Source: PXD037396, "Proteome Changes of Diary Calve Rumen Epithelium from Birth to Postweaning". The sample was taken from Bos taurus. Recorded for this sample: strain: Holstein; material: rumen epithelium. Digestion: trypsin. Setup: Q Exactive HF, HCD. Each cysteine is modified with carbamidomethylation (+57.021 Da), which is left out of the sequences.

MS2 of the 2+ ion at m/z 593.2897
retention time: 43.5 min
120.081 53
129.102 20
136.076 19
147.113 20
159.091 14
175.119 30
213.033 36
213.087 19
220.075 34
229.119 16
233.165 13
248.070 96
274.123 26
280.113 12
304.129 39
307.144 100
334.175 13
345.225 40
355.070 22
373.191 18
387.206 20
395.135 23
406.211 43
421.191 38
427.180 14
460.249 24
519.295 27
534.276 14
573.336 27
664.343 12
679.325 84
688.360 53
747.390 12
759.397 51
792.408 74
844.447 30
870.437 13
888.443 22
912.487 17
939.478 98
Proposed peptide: PDEPWAFPAR (prob. 65%); other (prob. 35%)
Identified fragments: y1 at 175.119, y6 at 747.390, y7 at 844.447, b2 at 213.087, imm. F at 120.081, imm. W at 159.091